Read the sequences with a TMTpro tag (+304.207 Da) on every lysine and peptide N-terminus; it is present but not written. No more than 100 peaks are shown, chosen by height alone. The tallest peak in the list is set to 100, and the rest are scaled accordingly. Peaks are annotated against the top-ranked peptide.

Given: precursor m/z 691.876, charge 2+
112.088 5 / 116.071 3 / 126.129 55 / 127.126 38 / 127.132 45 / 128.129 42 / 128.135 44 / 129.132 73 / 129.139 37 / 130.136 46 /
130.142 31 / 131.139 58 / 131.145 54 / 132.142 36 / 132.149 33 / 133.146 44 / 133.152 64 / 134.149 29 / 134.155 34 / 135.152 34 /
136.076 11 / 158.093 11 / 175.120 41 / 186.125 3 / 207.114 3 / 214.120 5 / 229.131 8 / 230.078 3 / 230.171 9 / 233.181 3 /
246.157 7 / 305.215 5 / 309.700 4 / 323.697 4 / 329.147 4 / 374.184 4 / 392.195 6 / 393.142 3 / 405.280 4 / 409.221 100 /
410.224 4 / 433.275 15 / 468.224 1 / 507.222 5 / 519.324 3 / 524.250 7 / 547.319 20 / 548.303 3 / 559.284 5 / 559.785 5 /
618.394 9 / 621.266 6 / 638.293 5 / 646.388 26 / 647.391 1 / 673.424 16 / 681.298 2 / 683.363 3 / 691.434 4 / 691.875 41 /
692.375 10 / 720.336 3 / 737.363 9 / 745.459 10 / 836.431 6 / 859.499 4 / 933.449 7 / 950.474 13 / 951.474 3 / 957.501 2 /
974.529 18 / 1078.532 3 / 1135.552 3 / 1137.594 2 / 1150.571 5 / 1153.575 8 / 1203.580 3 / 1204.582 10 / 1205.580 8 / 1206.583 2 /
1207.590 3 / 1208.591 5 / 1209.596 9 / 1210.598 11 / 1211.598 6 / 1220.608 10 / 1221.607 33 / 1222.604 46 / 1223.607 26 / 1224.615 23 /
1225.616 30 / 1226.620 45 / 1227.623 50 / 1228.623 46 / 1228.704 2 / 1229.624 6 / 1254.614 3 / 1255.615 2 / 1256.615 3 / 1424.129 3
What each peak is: 112.088 imm(R-NH3), 126.129 reporter ion, 127.126 reporter ion, 127.132 reporter ion, 128.129 reporter ion, 128.135 reporter ion, 129.132 reporter ion, 129.139 reporter ion, 130.136 reporter ion, 130.142 reporter ion, 131.139 reporter ion, 131.145 reporter ion, 132.142 reporter ion, 132.149 reporter ion, 133.146 reporter ion, 133.152 reporter ion, 134.149 reporter ion, 134.155 reporter ion, 135.152 reporter ion, 136.076 imm(Y), 158.093 y1-NH3, 175.120 y1, 186.125 internal NV-CO, 214.120 internal NV, 229.131 y2-NH3, 230.078 internal ND, 246.157 y2, 305.215 whole tag, 329.147 internal VND, 392.195 y3-NH3, 393.142 internal NDY, 405.280 a1, 409.221 y3, 410.224 y3 iso1, 433.275 b1, 507.222 y4-NH3, 519.324 a2, 524.250 y4, 547.319 b2, 618.394 a3, 621.266 y5-NH3, 638.293 y5, 646.388 b3, 647.391 b3 iso1, 683.363 precursor-NH3 2+, 691.875 precursor 2+, 692.375 precursor 2+ iso1, 720.336 y6-NH3, 737.363 y6, 745.459 b4, 836.431 y7, 859.499 b5, 933.449 y8-NH3, 950.474 y8, 951.474 y8 iso1, 957.501 b6-NH3, 974.529 b6, 1137.594 b7
Candidate: QNVVNDYAR, very strong, 99%
Monoisotopic mass: 1381.7275 Da; Matched intensity: 73%; Protein match: Lysosomal alpha-mannosidase (Man2b1, O09159); Location: 455-463; Species: Mus musculus; Neutral mass: 1381.737 Da; Order not fixed by the main ion series: none

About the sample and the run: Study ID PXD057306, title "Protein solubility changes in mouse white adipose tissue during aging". Sample: Mus musculus. Sample conditions: run type: fraction series; material: white adipose tissue; fraction: basic pH reverse phase fraction 19. Protein cleavage by trypsin. The measurements used Q Exactive HF as the mass spectrometer and HCD for fragmentation.